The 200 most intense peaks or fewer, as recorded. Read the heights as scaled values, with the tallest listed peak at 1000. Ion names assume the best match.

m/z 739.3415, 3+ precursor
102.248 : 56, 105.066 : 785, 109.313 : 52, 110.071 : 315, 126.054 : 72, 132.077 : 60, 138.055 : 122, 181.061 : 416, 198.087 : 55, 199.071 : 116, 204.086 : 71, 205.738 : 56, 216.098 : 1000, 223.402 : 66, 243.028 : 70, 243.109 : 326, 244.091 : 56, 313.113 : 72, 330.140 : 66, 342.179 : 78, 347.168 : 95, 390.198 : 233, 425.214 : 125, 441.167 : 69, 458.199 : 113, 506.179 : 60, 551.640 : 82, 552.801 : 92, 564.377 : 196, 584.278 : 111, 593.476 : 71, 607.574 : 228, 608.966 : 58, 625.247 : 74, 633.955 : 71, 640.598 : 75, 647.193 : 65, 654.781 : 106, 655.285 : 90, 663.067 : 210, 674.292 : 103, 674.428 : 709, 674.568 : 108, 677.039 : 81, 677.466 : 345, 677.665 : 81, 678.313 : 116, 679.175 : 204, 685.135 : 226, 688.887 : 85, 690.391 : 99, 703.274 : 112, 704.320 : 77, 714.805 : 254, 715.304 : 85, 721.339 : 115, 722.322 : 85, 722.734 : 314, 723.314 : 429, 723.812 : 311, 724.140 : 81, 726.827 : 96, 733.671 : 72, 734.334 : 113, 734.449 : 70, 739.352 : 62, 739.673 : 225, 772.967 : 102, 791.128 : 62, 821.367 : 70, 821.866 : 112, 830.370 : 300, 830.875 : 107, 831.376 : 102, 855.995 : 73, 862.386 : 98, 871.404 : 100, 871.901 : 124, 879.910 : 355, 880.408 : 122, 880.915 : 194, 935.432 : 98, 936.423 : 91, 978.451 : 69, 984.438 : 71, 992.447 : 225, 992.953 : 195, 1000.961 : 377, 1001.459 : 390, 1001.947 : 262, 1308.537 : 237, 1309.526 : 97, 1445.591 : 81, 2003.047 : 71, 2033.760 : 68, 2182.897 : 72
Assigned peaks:
mz,ion
110.071,Imm-H
198.087,b2-H2O
199.071,b2-NH3
216.098,b2
243.109,int. QN
244.091,y2-H2O
313.113,b3-NH3
330.140,b3
342.179,int. NQV
390.198,y3
441.167,b4-NH3
458.199,b4
584.278,y5
654.781,y11++
655.285,y11++ M+1
714.805,y12-NH3++
715.304,y12-NH3++ M+1
721.339,y6
723.314,y12++
723.812,y12++ M+1
733.671,p-NH3+++
821.367,y14-H2O++
821.866,y14-NH3++
830.370,y14++
830.875,y14++ M+1
831.376,y14++ M+2
871.404,y15-NH3++
871.901,y15-NH3++ M+1
879.910,y15++
880.408,y15++ M+1
880.915,y15++ M+2
935.432,y16-NH3++
992.447,y17-NH3++
992.953,y17-NH3++ M+1
1000.961,y17++
1001.459,y17++ M+1
Top hit: SQNQVTIHSQDQEHGHKEN
Reliability: 0.99
Modifications: none
Molecular formula: C89H138N32O35
Calculated monoisotopic mass: 2215.0002 Da
Order not shown by the fragments: S1-Q2, T6-I7, S9-E13, G15-H16, K17-N19

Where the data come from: The sample analysed here came from Homo sapiens. Recorded for this sample: material: ejaculated spermatozoa. Fragmentation = HCD.